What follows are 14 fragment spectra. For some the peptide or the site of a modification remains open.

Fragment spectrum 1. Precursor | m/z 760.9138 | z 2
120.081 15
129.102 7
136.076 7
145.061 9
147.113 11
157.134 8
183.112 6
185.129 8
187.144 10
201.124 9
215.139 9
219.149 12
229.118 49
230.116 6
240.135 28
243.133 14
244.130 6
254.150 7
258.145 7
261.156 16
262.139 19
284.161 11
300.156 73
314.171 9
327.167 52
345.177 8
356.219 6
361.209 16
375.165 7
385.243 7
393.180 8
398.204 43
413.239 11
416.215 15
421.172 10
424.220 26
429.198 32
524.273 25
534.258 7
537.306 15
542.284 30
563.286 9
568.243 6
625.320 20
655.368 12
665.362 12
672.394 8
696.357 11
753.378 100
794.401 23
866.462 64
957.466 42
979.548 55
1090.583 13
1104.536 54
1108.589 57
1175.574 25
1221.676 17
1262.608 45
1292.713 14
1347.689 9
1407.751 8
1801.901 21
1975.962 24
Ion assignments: y1+ +K 147.113, y2+ +D 262.139, y3+ +V 361.209, y4+ +Y 524.273, y5+ +T 625.320, y6+ +A 696.357, y7+ +G 753.378, y8+ +L 866.462, y9+ +L 979.548, y10+ +E 1108.589, y11+ +L 1221.676, y12+ +A 1292.713, y13+ +D 1407.751, b2+ +ID 229.118, b3+ +A 300.156, b4+ +L 413.239, b5+ +E 542.284, b6+ +L 655.368, y1-H2O+ 129.102, y2-H2O+ 244.130, y10-H2O+ 1090.583, a2+ 201.124, a4+ 385.243, AL-CO internal 157.134, AL internal 185.129, LE-CO internal 215.139, LE internal 243.133, ALE internal 314.171, LEL internal 356.219, GATY internal 393.180, DALE internal 429.198, imm. Y 136.076
First choice: IDALELLGATYVDK
How sure: high
Mods: none
Calculated mass: 1519.8134 Da
Mass error: -0.2 ppm
Cleavages seen: 13 of 13

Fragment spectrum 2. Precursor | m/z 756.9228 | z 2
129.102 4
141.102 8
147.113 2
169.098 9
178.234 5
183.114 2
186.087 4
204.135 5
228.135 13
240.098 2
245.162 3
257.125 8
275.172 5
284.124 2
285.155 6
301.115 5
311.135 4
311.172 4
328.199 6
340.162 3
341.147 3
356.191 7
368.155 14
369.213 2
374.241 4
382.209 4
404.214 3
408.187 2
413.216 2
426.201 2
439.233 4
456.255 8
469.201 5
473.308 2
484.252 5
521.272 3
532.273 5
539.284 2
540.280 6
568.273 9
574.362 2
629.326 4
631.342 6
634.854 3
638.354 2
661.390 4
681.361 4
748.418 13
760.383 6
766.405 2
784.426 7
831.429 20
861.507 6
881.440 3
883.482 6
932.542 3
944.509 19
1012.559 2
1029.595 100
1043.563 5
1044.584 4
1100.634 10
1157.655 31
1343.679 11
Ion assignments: y1+ +K 147.113, y3+ +QV 374.241, y4+ +V 473.308, y5+ +T 574.362, y6+ +S 661.390, y7+ +S 748.418, y8+ +L 861.507, y9+ +A 932.542, y10+ +P 1029.595, y11+ +A 1100.634, y12+ +G 1157.655, b3+ +AGV 228.135, b4+ +Q 356.191, b5+ +G 413.216, b6+ +A 484.252, y1-H2O+ 129.102, a4+ 328.199, a6+ 456.255, AP-CO internal 141.102, AP internal 169.098, QG internal 186.087, QGA internal 257.125, GVQ internal 285.155, PALS internal 369.213
First choice: AGVQGAPALSSTVQVK
How sure: high
Mods: none
Calculated mass: 1511.8308 Da
Mass error: +0.2 ppm
Cleavages seen: 12 of 15

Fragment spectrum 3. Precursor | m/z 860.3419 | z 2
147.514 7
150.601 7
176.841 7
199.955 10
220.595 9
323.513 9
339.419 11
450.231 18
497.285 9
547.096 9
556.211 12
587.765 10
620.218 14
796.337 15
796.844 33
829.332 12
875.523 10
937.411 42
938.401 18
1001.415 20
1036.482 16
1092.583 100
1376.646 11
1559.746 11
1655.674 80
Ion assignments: y4+ 450.231, y9+ 1001.415, b5+ 620.218, b5-CH4SO+ 556.211
First choice: DM(+15.99)GYHVSM(+15.99)MADSTSR
How sure: very low
Also possible: DM(+15.99)GYHVSMM(+15.99)ADSTSR, very low
Localization is not certain.

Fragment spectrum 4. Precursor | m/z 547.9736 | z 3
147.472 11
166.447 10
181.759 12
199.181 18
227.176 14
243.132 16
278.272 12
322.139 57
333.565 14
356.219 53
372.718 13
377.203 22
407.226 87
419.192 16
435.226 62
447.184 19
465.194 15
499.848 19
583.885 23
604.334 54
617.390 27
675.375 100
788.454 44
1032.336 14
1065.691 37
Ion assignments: y3+ +TEK 377.203, y5+ +NL 604.334, y6+ +A 675.375, y7+ +I 788.454, b2+ +LL 227.176, b3+ +E 356.219, a2+ 199.181
First choice: LLELEQQIANLTEK
How sure: fairly high
Mods: none
Calculated mass: 1640.8985 Da
Mass error: +0.3 ppm
Cleavages seen: 6 of 13

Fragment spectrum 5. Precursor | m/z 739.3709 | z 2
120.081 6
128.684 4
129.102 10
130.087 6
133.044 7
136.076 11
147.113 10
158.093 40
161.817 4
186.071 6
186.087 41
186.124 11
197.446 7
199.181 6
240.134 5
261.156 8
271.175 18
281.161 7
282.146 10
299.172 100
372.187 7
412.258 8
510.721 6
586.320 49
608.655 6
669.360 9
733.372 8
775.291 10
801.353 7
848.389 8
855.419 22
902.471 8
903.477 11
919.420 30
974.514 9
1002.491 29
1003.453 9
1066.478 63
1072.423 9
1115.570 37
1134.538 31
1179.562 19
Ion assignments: y1+ +K 147.113, y2+ +N 261.156, y5+ +PVE 586.320, y7+ +DM(+15.99) 848.389, y8+ +A 919.420, y9+ +F 1066.478, y10+ +L 1179.562, b2+ +NA 186.087, b3+ +L 299.172, b4+ +L 412.258, y1-H2O+ 129.102, y1-NH3+ 130.087, y3-H2O+ 372.187, y6-CH4SO+ 669.360, y8-CH4SO+ 855.419, y9-CH4SO+ 1002.491, y10-CH4SO+ 1115.570, b3-H2O+ 281.161, b3-NH3+ 282.146, a2+ 158.093, a3+ 271.175, imm. F 120.081
First choice: NALLFADM(+15.99)PVENK
How sure: high
Mods: oxidation on M8
Calculated mass: 1476.7283 Da
Mass error: -0.7 ppm
Cleavages seen: 8 of 12

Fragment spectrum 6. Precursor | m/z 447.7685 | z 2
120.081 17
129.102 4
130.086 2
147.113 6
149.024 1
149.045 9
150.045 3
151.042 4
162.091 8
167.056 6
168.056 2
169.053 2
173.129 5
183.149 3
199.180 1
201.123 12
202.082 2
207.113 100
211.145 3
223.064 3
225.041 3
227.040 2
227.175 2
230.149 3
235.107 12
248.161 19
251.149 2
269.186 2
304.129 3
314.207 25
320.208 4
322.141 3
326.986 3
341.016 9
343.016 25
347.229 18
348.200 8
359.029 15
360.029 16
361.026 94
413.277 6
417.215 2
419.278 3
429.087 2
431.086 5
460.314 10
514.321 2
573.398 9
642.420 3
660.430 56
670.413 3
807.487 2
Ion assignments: y1+ +K 147.113, y2+ +T 248.161, y3+ +V 347.229, y4+ +I 460.314, y5+ +L 573.398, y6+ +S 660.430, b2+ +SF 235.107, b3+ +S 322.141, y1-H2O+ 129.102, y1-NH3+ 130.086, y2-H2O+ 230.149, y6-H2O+ 642.420, b3-H2O+ 304.129, b4-H2O+ 417.215, a2+ 207.113, SL-CO internal 173.129, LI-CO internal 199.180, SL internal 201.123, LI internal 227.175, SLI internal 314.207, SLIV internal 413.277, imm. F 120.081
First choice: SFSLIVTK
How sure: high
Mods: none
Calculated mass: 893.5222 Da
Mass error: +0.3 ppm
Cleavages seen: 6 of 7

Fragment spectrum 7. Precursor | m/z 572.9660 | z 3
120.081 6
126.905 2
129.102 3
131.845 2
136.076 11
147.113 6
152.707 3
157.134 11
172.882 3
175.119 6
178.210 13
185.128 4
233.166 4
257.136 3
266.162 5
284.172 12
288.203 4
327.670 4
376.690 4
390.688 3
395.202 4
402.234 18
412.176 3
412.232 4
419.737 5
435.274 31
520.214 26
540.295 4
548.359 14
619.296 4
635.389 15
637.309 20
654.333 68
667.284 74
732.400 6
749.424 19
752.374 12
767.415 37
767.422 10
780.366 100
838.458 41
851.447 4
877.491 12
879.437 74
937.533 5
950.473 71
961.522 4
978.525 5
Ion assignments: y1+ +K 147.113, y2+ +H 284.172, y3+ +Q 412.232, y4+ +Q 540.295, y5+ +N 654.333, y5++ 327.670, y6+ +L 767.415, y7+ +A 838.458, y7++ 419.737, y8+ +V 937.533, y12++ 732.400, b5+ 520.214, b6+ +F 667.284, b7+ +L 780.366, b7++ 390.688, b8+ +V 879.437, b9+ +A 950.473, y1-H2O+ 129.102, y2-H2O+ 266.162, y3-NH3+ 395.202, y5-NH3+ 637.309, a7+ 752.374, a8+ 851.447, AL-CO internal 157.134, AL internal 185.128, imm. F 120.081
First choice: (-17.03)-QAAEHFLVALNQQHK
How sure: high
Mods: cyclisation to pyroglutamate on the N-terminus
Calculated mass: 1715.8744 Da
Mass error: +1.1 ppm
Cleavages seen: 11 of 14

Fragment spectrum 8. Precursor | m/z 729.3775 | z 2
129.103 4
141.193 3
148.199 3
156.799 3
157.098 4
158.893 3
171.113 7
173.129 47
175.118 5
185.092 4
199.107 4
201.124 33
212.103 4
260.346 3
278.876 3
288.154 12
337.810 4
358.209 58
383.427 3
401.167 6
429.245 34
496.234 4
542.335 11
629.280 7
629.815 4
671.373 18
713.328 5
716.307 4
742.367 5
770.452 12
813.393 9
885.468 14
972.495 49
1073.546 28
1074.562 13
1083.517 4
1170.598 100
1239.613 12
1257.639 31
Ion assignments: y3+ +PNK 358.209, y4+ +A 429.245, y5+ +I 542.335, y6+ +E 671.373, y7+ +V 770.452, y8+ +D 885.468, y9+ +S 972.495, y10+ +T 1073.546, y11+ +P 1170.598, y12+ +S 1257.639, b2+ +SL 201.124, b3+ +S 288.154, y1-H2O+ 129.103, y12-H2O+ 1239.613, a2+ 173.129, SP-CO internal 157.098, PT-CO internal 171.113, SP internal 185.092, PT internal 199.107, PN internal 212.103, PTSD internal 401.167, PTSDVE internal 629.280
First choice: SLSPTSDVEIAPNK
How sure: high
Mods: none
Calculated mass: 1456.7409 Da
Mass error: -0.3 ppm
Cleavages seen: 10 of 13

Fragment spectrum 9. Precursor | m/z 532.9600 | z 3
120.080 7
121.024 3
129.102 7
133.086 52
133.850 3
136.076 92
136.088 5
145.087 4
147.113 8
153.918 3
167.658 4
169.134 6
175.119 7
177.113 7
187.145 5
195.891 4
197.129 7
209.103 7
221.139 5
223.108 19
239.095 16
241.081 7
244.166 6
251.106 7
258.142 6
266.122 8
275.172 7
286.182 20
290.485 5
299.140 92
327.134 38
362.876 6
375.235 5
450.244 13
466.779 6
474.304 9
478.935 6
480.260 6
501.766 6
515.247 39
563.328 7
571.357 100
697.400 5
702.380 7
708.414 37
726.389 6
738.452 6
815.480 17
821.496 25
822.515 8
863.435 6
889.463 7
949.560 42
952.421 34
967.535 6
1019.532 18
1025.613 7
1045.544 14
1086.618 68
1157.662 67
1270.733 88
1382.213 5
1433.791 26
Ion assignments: y1+ +R 175.119, y3+ +IS 375.235, y4+ +V 474.304, y5+ +P 571.357, y5++ 286.182, y6+ +H 708.414, y7+ +L 821.496, y8+ +Q 949.560, y9+ +H 1086.618, y10+ +A 1157.662, y11+ +L 1270.733, y12+ +Y 1433.791, b2+ +YY 327.134, b7+ 889.463, a2+ 299.140, PV-CO internal 169.134, PV internal 197.129, AH internal 209.103, HQ internal 266.122, LAHQ internal 450.244, imm. Y 136.076
First choice: YYLAHQLHPVISR
How sure: high
Mods: none
Calculated mass: 1595.8572 Da
Mass error: +0.6 ppm
Cleavages seen: 11 of 12

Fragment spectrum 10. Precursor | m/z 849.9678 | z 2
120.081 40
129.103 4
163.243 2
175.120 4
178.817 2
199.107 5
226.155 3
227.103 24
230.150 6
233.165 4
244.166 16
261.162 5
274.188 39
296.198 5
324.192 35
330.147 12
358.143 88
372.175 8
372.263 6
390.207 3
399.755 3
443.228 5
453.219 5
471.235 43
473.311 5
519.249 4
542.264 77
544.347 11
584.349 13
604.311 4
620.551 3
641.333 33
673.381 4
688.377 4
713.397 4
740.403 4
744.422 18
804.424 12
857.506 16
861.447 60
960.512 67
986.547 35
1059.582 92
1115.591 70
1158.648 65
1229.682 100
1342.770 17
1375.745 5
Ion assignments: y2+ +PK 244.166, y3+ +K 372.263, y4+ +T 473.311, y5+ +A 544.347, y6+ +E 673.381, y7+ +A 744.422, y8+ +L 857.506, y9+ +E 986.547, y10+ +E 1115.591, y12+ +FL 1375.745, y12++ 688.377, b3+ +(-17.03)-QLV 324.192, b5+ +FL 584.349, b6+ +E 713.397, y1-H2O+ 129.103, y2-H2O+ 226.155, a3+ 296.198, LEE internal 372.175, FLEE internal 519.249, imm. F 120.081
First choice: (-17.03)-QLVFLEELAEATKPK
How sure: high
Mods: cyclisation to pyroglutamate on the N-terminus
Calculated mass: 1697.9240 Da
Mass error: -1.7 ppm
Cleavages seen: 10 of 14

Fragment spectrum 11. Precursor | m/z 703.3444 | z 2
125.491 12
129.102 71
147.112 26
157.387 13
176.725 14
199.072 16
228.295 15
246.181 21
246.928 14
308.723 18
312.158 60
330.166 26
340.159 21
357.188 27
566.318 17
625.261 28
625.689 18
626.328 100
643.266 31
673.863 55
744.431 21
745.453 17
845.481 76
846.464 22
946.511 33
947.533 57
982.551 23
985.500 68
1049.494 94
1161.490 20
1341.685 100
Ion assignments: y1+ +K 147.112, y2+ +V 246.181, y9+ 1049.494, b3+ +KNN 357.188, y1-H2O+ 129.102, y9-CH4SO+ 985.500, b3-NH3+ 340.159
First choice: KNNPEEGMM(+15.99)LVK
How sure: low
Also possible: KNNPEEGM(+15.99)MLVK, low
Localization is not certain.

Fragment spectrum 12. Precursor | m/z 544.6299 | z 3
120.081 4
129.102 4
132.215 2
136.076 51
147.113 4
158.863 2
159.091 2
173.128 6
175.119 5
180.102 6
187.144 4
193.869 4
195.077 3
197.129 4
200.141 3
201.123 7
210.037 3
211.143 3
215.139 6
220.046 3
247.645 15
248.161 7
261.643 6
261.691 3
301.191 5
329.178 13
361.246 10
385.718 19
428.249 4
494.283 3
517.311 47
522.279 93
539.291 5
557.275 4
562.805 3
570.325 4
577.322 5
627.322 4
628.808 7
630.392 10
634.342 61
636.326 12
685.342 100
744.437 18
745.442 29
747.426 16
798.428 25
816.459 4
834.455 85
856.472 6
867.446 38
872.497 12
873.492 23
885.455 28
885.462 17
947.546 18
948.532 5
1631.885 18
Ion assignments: y1+ +K 147.113, y2+ +T 248.161, y3+ +L 361.246, y5+ +SE 577.322, y6+ +G 634.342, y7+ +I 747.426, y8+ +S 834.455, y9+ +L 947.546, b4+ 522.279, b4++ 261.643, b5+ +Y 685.342, b6+ +L 798.428, b7+ +S 885.455, b11++ 636.326, y1-H2O+ 129.102, y8-H2O+ 816.459, b7-H2O+ 867.446, b10-H2O++ 562.805, b11-H2O++ 627.322, a4+ 494.283, prec+ 1631.885, LS-CO internal 173.128, LT-CO internal 187.144, LT-H2O internal 197.129, LS internal 201.123, LT internal 215.139, imm. Y 136.076
First choice: DRLHYLSIGSELTK
How sure: high
Mods: none
Calculated mass: 1630.8679 Da
Mass error: +0.0 ppm
Cleavages seen: 9 of 13

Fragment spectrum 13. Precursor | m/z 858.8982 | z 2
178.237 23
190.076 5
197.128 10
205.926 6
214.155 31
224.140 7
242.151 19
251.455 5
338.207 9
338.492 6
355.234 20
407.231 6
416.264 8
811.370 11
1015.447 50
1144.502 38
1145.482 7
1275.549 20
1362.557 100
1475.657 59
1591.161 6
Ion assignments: y6+ 811.370, y8+ +GF 1015.447, y9+ +E 1144.502, y10+ +M 1275.549, y11+ +S 1362.557, y12+ +I 1475.657, b2+ +QL 242.151, b3+ +I 355.234, b2-H2O+ 224.140, b3-NH3+ 338.207, a2+ 214.155
First choice: QLISMEGFNEYTER
How sure: fairly high
Mods: none
Calculated mass: 1715.7825 Da
Mass error: -0.4 ppm
Cleavages seen: 6 of 13

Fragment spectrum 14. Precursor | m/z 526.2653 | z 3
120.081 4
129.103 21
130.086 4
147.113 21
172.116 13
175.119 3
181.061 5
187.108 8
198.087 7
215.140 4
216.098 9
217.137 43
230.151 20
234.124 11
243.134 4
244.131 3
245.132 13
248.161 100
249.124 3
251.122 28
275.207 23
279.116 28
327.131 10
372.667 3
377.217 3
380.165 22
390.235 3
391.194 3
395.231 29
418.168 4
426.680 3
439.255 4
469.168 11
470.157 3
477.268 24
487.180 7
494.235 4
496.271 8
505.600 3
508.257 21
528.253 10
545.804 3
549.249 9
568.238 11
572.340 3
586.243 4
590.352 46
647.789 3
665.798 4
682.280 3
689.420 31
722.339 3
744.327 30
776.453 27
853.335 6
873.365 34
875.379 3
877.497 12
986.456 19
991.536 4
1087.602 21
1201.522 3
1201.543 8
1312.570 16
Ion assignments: y1+ +K 147.113, y2+ +K 275.207, y3+ +D 390.235, y4+ +S 477.268, y5+ +L 590.352, y6+ +V 689.420, y7+ +S 776.453, y8+ +T 877.497, y8++ 439.255, y9+ +N 991.536, y9++ 496.271, y10++ +V 545.804, b4+ 487.180, b5+ +V 586.243, y1-H2O+ 129.103, y1-NH3+ 130.086, y3-NH3++ 187.108, y5-H2O+ 572.340, b4-H2O+ 469.168, b4-NH3+ 470.157, b5-H2O+ 568.238, b6-H2O+ 682.280
First choice: QNEDVNTSVLSDKK
How sure: high
Mods: none
Calculated mass: 1575.7740 Da
Mass error: +0.0 ppm
Cleavages seen: 10 of 13

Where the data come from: The study covers Spodoptera frugiperda and Trichoplusia ni. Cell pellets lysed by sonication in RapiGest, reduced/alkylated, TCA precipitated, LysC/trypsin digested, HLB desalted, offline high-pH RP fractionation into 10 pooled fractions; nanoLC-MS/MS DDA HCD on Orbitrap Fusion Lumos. The peptides come from proteins digested with trypsin. Fragments with a clear isotope pattern were recalculated as singly charged ions.